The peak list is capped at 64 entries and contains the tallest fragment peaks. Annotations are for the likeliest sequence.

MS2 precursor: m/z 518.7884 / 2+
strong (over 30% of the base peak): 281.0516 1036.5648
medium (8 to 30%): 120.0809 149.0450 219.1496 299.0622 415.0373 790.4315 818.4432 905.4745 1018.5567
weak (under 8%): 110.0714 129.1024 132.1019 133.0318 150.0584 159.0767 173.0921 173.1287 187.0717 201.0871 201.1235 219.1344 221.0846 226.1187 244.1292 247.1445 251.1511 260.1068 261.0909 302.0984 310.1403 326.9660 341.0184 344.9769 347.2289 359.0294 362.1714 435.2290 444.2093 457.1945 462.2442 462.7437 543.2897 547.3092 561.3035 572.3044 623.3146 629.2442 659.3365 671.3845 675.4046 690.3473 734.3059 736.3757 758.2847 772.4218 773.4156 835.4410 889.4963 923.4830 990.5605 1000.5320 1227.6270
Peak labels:
- y1 +L, 132.1019
- y2 +S, 219.1344
- y3 +K, 347.2289
- y5 +AE, 547.3092
- y6 +K, 675.4046
- y7 +D, 790.4315
- y8 +V, 889.4963
- b2 +FV, 247.1445
- b3 +D, 362.1714
- b5 +KA, 561.3035
- b6 +E, 690.3473
- b7 +K, 818.4432
- b8 +S, 905.4745
- y2-H2O, 201.1235
- y7-H2O, 772.4218
- b5-H2O, 543.2897
- a2, 219.1496
- precursor, 1036.5648
- int DKAE, 444.2093
- imm(F), 120.0809
Likeliest peptide: FVDKAEKSL, probability 0.99
Mods: none | Molecular formula: C47H77N11O15 | Monoisotopic mass: 1035.5601 Da | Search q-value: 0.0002 | Protein: Set1/Ash2 histone methyltransferase complex subunit ASH2 (ASH2L, Q9UBL3) | Location: 525-533 | Precursor neutral mass: 1035.562 Da
Probably mixed in: DADPTEEQM (2+, m/z 518.20): y1 150.0584, b2 187.0717, b3 302.0984, b6 629.2442, y6 734.3059, b7 758.2847

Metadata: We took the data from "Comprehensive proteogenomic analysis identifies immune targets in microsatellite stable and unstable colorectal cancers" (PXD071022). The sample is from Homo sapiens. The analysis was done without digesting the sample with a protease. Spectra were acquired on Orbitrap Ascend.